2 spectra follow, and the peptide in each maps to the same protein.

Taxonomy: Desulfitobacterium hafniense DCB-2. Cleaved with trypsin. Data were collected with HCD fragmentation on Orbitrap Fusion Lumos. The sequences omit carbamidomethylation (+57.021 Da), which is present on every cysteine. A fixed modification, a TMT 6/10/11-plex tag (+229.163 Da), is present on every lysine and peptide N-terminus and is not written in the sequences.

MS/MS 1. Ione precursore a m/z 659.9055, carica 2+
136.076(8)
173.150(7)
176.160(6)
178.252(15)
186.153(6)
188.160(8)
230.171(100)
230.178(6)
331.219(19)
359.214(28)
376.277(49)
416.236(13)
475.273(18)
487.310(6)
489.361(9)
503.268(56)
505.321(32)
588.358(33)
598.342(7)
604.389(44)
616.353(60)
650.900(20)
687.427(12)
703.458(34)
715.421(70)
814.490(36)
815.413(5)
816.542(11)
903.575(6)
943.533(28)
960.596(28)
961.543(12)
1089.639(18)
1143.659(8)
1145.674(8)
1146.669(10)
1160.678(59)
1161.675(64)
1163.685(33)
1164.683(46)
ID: EGSIVVEK
Reliability: very strong, 99%
Assigned peaks: 376.28 -> y1 +K; 505.32 -> y2 +E; 604.39 -> y3 +V; 703.46 -> y4 +V; 816.54 -> y5 +I; 903.58 -> y6 +S; 960.60 -> y7 +G; 359.21 -> b1 +E; 416.24 -> b2 +G; 503.27 -> b3 +S; 616.35 -> b4 +I; 715.42 -> b5 +V; 814.49 -> b6 +V; 943.53 -> b7 +E; 487.31 -> y2-H2O; 598.34 -> b4-H2O; 331.22 -> a1; 475.27 -> a3; 588.36 -> a4; 687.43 -> a5; 650.90 -> parent-H2O++; 230.17 -> whole tag

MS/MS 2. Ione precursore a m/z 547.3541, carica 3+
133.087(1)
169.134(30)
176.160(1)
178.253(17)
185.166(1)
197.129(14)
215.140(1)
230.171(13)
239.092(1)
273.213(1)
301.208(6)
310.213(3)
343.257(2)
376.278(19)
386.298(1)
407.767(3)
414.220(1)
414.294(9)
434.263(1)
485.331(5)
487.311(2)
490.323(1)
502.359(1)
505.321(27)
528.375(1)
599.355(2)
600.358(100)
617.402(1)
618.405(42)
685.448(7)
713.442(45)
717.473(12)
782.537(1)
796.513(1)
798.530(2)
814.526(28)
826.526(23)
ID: AIADILPVLEK
Reliability: very strong, 99%
Assigned peaks: 376.28 -> y1 +K; 505.32 -> y2 +E; 618.41 -> y3 +L; 717.47 -> y4 +V; 814.53 -> y5 +P; 407.77 -> y5++; 301.21 -> b1 +A; 414.29 -> b2 +I; 485.33 -> b3 +A; 600.36 -> b4 +D; 713.44 -> b5 +I; 826.53 -> b6 +L; 487.31 -> y2-H2O; 796.51 -> y5-H2O; 273.21 -> a1; 386.30 -> a2; 685.45 -> a5; 798.53 -> a6; 169.13 -> internal PV-CO; 197.13 -> internal PV; 310.21 -> internal LPV; 230.17 -> whole tag

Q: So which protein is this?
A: Chaperonin GroEL (groEL, B8FNT7).

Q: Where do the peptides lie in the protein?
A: AIADILPVLEK (227-237), EGSIVVEK (458-465).

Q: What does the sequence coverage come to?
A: Residues covered: 19; residues in the protein: 544; coverage: 3%.